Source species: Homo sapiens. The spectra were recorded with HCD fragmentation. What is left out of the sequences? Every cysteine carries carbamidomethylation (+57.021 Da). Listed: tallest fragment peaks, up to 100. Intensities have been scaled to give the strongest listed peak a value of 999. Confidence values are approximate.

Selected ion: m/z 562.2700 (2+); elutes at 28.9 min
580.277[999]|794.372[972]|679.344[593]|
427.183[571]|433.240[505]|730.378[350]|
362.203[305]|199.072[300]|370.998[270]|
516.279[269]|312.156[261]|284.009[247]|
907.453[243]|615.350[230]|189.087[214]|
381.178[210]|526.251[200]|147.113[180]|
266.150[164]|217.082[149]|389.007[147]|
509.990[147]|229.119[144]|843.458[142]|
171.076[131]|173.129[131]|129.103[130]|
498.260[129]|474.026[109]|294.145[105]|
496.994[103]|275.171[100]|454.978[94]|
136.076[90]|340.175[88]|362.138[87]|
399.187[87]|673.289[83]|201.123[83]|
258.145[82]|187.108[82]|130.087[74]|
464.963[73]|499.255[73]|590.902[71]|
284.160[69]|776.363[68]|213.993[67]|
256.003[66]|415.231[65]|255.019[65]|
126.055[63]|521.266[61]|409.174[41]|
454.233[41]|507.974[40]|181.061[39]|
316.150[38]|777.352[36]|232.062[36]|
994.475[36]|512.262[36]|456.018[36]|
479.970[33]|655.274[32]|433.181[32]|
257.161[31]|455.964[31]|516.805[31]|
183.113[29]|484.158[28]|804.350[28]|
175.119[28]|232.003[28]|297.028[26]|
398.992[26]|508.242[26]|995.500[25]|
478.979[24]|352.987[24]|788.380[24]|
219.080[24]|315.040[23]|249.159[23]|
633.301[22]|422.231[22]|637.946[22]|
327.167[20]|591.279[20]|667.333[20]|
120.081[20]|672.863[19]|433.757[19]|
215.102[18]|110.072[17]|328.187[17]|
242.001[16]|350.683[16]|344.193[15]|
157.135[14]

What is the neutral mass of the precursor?
1122.525 Da, found by subtracting 1.00728 from the m/z and multiplying the difference by 2.

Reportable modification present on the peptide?
Yes. To report: oxidation on M6.

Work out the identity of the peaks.
y1-H2O (129.103), y1-NH3 (130.087), y1 (147.113), int(SL-CO) (173.129), int(SL-H2O) (183.113), int(DV-CO) (187.108), a2 (189.087), b2-H2O (199.072), int(SL) (201.123), int(DV) (215.102), b2 (217.082), int(M[Oxidation]A) (219.080), int(LD) (229.119), y2-H2O (257.161), y2-NH3 (258.145), y2 (275.171), b3-H2O (312.156), int(SLD) (316.150), int(LDV) (328.187), y6²⁺ (340.175), y3-H2O (344.193), int(DVM[Oxidation]) (362.138), y3 (362.203), y4-H2O (415.231), y8-CH4SO²⁺ (422.231), b4-H2O (427.183), y4 (433.240), y8²⁺ (454.233), y5-CH4SO (516.279), b5-H2O (526.251), y5 (580.277), y6-CH4SO (615.350), b6-H2O (673.289), y6 (679.344), y7-CH4SO (730.378), y7-H2O (776.363), y7-NH3 (777.352), y7 (794.372), y8-CH4SO (843.458), y8 (907.453)

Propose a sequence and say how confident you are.
ESLDVM[Oxidation]ASQK
Match probability: 99%

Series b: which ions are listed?
b2.

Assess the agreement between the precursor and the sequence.
m/z calculated: 562.2686. Resulting error: +2.5 ppm.

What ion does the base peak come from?
At m/z 580.277 the ion is y5, which denotes the last 5 residues (MASQK), charge 1+.